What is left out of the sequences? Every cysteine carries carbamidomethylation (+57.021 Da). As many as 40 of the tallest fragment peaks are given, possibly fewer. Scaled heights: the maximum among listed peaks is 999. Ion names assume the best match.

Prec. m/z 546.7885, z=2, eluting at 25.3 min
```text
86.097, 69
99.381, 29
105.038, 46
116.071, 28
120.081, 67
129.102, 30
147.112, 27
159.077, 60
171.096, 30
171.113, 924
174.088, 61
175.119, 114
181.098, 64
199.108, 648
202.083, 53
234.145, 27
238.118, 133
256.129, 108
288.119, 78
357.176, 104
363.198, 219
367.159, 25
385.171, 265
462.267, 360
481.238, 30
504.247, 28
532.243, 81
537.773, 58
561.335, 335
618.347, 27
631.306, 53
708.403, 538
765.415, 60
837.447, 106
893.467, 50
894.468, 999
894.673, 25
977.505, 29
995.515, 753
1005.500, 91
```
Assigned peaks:
imm. F	120.081
internal TG	159.077
a2	171.113
y1	175.119
b2-H2O	181.098
b2	199.108
b3-H2O	238.118
b3	256.129
internal TGE	288.119
a4	357.176
y3	363.198
b4-H2O	367.159
b4	385.171
y4	462.267
a5	504.247
b5	532.243
y5	561.335
b6	631.306
y6	708.403
y7	837.447
y8	894.468
y9-H2O	977.505
y9	995.515
Matches:
1) PTGEFVVSTR	almost certain, 99%
Mods: none
Molecular formula: C48H77N13O16
Precursor error: +1.2 ppm
Bond coverage: 8 of 9
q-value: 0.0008
Protein match: arginine kinase (PSYICH_LOCUS4145, A0A9P0CNS8)
Location: 115-124
Measured neutral mass: 1091.562 Da
Cleavage: one end was not made by the enzyme
Residues the ladder does not order: S8-T9

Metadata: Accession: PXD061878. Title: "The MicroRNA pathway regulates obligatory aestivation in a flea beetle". Material from Psylliodes chrysocephalus was analysed. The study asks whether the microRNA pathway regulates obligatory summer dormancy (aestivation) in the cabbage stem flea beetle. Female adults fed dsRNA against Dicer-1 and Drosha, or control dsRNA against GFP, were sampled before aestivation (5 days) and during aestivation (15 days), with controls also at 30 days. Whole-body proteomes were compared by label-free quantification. The sample: material: whole body, adult females (pool of 4). The proteins underwent trypsin digestion. The instrument in this experiment was Q Exactive; ions were fragmented by HCD.